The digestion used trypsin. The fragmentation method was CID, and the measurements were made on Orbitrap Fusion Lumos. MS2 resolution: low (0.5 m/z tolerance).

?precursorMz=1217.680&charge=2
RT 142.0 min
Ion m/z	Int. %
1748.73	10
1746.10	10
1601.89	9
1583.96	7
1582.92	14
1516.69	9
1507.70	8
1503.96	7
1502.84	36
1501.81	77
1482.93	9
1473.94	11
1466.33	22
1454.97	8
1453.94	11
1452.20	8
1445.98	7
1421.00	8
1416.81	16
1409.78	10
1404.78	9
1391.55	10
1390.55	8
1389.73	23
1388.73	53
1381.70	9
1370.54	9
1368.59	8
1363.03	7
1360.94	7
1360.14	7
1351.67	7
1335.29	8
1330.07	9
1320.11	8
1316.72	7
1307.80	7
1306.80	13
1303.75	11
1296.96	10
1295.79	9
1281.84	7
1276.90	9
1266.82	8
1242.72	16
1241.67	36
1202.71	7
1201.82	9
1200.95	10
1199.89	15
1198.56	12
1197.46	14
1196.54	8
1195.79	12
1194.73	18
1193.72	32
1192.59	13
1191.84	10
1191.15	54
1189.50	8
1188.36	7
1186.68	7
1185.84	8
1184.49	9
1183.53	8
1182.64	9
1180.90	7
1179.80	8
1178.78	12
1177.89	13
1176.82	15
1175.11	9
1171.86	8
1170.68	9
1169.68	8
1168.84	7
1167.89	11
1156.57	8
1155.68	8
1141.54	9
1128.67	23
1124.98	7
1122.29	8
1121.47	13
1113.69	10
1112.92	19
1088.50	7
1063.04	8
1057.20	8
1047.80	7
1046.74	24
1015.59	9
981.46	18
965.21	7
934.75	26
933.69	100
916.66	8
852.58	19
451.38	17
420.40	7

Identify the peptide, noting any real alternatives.
(tmtpro)-DVFADEFIFLPGNTLK(tmtpro)
Conf.: firm, 99%

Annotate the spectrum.
mz,ion
933.69,y6
1501.81,b10
1388.73,b9
1502.84,b10 13C
1241.67,b8
1193.72,y8
934.75,y6 13C
1046.74,y7
1389.73,b9 13C
1128.67,b7
852.58,b5
1194.73,y8 13C
981.46,b6
451.38,y1
1242.72,b8 13C
1582.92,y11
1306.80,y9
1453.94,y10
1454.97,y10 13C
916.66,y6-NH3
1307.80,y9 13C
1583.96,y11 13C
1047.80,y7 13C
420.40,b1

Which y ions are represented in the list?
y1, y6, y7, y8, y9, y10 and y11.

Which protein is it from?
Dihydroxyacetone phosphate acyltransferase (GNPAT, O15228), residues 519 to 534.

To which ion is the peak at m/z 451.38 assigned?
Ion: y1. m/z: 451.38. Corresponds to the last residue (K), charge 1+.

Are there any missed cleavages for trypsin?
It has none.